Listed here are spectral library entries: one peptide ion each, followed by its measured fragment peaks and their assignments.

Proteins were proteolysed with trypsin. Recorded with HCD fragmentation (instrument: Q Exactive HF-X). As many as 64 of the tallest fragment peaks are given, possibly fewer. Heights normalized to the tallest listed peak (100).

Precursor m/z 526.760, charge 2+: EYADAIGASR
(102.057,4) a1, (110.073,6), (120.082,5), (129.104,9)
(130.088,4), (136.077,25) imm. Y, (141.068,4) int(AS-H2O), (147.115,6)
(154.099,3), (155.083,4), (157.135,4) int(AI-CO), (158.094,3) y1-NH3
(159.079,4) int(AS), (172.110,3), (175.122,15) y1, (182.096,4)
(185.131,3) int(AI), (186.090,3), (187.074,9) int(AD), (187.146,3)
(189.089,3), (215.142,6), (220.100,3), (235.110,4) int(YA)
(244.169,6), (245.126,4) y2-NH3, (247.111,29), (251.153,3)
(258.112,10) int(ADA), (262.155,7) y2, (265.121,61) a2, (272.175,5)
(275.106,14) b2-H2O, (293.117,14) b2, (300.926,3), (318.149,8)
(325.191,4), (333.191,6) y3, (346.144,14) b3-H2O, (371.245,7)
(373.189,4) y4-NH3, (390.214,100) y4, (402.251,4), (415.166,9)
(428.267,3), (433.179,4), (444.293,7), (461.172,35) b4-H2O
(486.276,6) y5-NH3, (503.300,44) y5, (508.260,5), (509.255,4)
(517.266,12), (517.761,4), (532.210,13) b5-H2O, (574.338,40) y6
(599.290,4), (649.337,3), (650.340,7), (689.366,43) y7
(751.386,4), (760.404,55) y8, (852.433,8), (923.478,4) y9
Estimated probability: 0.99

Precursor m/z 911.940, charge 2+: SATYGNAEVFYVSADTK
(120.083,5) imm. F, (129.104,6) y1-H2O, (131.083,4) a2, (136.078,12) imm. Y
(147.115,11) y1, (159.078,7) b2, (188.105,11), (198.090,13)
(216.101,45), (237.126,9), (242.117,12) b3-H2O, (244.096,4)
(248.164,8) y2, (260.128,14) b3, (283.179,5), (301.190,14)
(309.185,20), (311.176,32), (329.186,59), (346.211,7)
(363.193,6) y3, (405.180,5) b4-H2O, (434.228,6) y4, (442.272,21)
(521.263,25) y5, (537.288,9), (559.219,4), (571.328,55)
(577.234,4) b6-NH3, (588.335,4), (589.347,5), (593.830,16)
(594.340,6), (616.335,7), (620.336,11) y6, (642.362,5)
(650.373,19), (660.379,6), (665.297,4) b7, (690.387,4)
(700.897,5), (708.388,19), (748.911,6), (749.411,15)
(749.903,5), (757.919,100), (783.399,13) y7, (841.444,6)
(855.457,23), (884.487,7), (926.497,32), (930.467,26) y8
(944.511,10), (1029.535,13) y9, (1073.566,66), (1158.583,17) y10
(1169.633,4), (1186.653,48), (1229.618,11) y11, (1299.745,7)
(1300.726,5), (1343.665,6) y12, (1400.688,18) y13, (1563.744,4) y14
Estimated probability: 0.99

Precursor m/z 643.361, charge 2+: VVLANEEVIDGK
(120.083,4), (129.104,10) y1-H2O, (130.088,3) y1-NH3, (136.078,5)
(143.120,6), (147.115,9) y1, (155.084,5), (157.136,11) int(LA-CO)
(171.116,8), (171.151,100) a2, (175.122,4), (185.131,12) int(LA)
(185.167,7) int(VL-CO), (199.147,88) b2, (204.137,19) y2, (213.162,6) int(VL)
(230.117,5), (244.096,5) int(NE), (246.185,5), (257.164,6)
(258.148,10), (267.210,3), (268.169,8), (275.175,15)
(284.200,5) int(VLA), (286.143,4) int(IDG), (299.176,6) int(LAN), (300.928,3)
(312.232,21) b3, (319.165,21) y3, (351.207,7), (369.217,10)
(373.141,6) int(NEE), (376.224,28), (383.269,4) b4, (386.246,3)
(399.228,5), (427.204,4), (432.252,21) y4, (444.174,4)
(461.256,3), (462.242,4), (472.210,7) int(NEEV), (479.268,8)
(497.276,9), (531.321,13) y5, (543.246,6), (544.298,4) y10++
(557.262,4), (608.355,3), (625.378,17), (626.371,7)
(639.309,5), (656.333,8), (660.365,14) y6, (771.376,4)
(789.408,13) y7, (886.431,5) y8-NH3, (903.453,33) y8, (908.481,4)
(957.472,4) y9-NH3, (974.491,47) y9, (1037.524,5), (1087.576,58) y10
Estimated probability: 0.99

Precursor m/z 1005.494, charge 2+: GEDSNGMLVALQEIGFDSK
(101.073,20) imm. Q, (129.104,10) y1-H2O, (133.088,18), (147.115,10) y1
(173.131,9), (187.074,9) b2, (214.121,12), (214.157,8) int(LQ-CO)
(218.153,6), (234.147,23) y2, (242.153,6) int(LQ), (243.112,12)
(244.096,7), (246.127,6), (274.121,18), (300.914,11)
(300.959,11), (302.103,8) b3, (325.152,7), (342.180,47)
(343.167,10), (349.177,12) y3, (387.208,10), (417.440,8)
(455.266,6), (474.210,19), (486.150,6) b5-NH3, (494.233,12)
(496.246,10) y4, (543.173,14) b6-NH3, (553.269,64) y5, (598.217,7)
(607.320,6), (656.208,6), (666.358,25) y6, (674.214,11) b7-NH3
(787.299,10) b8-NH3, (795.397,24) y7, (804.330,10) b8, (822.401,9)
(886.368,6) b9-NH3, (890.463,6), (903.394,9) b9, (906.427,14) y8-NH3
(923.464,22) y8, (935.490,7), (1036.543,36) y9, (1055.527,8)
(1064.542,8), (1107.582,100) y10, (1112.575,7), (1184.563,7)
(1206.650,54) y11, (1221.612,9), (1285.611,28), (1308.658,7)
(1319.736,40) y12, (1398.679,11), (1450.773,6) y13, (1492.759,8)
(1499.733,6), (1507.802,14) y14, (1556.771,25), (1669.863,6)
Estimated probability: 0.99